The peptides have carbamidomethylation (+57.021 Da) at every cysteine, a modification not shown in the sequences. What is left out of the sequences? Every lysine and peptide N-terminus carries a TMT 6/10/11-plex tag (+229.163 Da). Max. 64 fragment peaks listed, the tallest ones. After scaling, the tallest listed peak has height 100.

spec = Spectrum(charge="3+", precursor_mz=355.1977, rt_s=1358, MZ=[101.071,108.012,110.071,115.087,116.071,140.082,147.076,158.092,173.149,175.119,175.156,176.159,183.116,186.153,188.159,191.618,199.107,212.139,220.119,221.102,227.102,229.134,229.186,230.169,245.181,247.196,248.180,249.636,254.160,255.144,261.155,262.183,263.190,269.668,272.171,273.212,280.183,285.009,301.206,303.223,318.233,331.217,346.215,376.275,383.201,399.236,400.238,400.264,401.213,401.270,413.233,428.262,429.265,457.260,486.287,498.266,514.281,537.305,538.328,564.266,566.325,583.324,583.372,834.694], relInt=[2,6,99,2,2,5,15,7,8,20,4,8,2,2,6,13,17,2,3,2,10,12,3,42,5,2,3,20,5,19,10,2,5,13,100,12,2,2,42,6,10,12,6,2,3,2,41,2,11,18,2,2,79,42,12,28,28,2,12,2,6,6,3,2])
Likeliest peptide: AQHPEPR
P(correct): 0.99
Modified residues: only the fixed ones | Theoretical neutral mass: 1062.5773 Da | Precursor mass error: -5.7 ppm | Intensity explained: 63% | Cleavages seen: 6 of 6 | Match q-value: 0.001 | Protein: F-BAR domain only protein 1 (Fcho1, Q8K285) | Residues: 504-510 | Species: Mus musculus | Neutral mass: 1062.571 Da
Fragment assignments: 272.171 (y(2)); 110.071 (Imm-H); 429.265 (b(2)); 230.169 (whole tag); 301.206 (b(1)); 498.266 (y(4)); 249.636 (y(4)^2); 175.119 (y(1)); 255.144 (y(2)-NH3); 401.270 (a(2)); 199.107 (internal-PE-CO); 273.212 (a(1)); 538.328 (a(3)); 401.213 (y(3)); 227.102 (internal-PE); 158.092 (y(1)-NH3); 566.325 (b(3)); 254.160 (y(2)-H2O); 383.201 (y(3)-H2O); 101.071 (Imm-Q)

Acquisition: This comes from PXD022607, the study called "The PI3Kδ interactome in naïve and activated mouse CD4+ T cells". This sample is of Mus musculus origin. Recorded for this sample: material: CD4+ T cell blasts; extract: streptavidin affinity purification; mixed: p110δ-AviTag vs control pull-down, unstimulated vs TCR-stimulated. The digest was prepared with trypsin. Precursors were fragmented using HCD; instrument: Q Exactive Plus.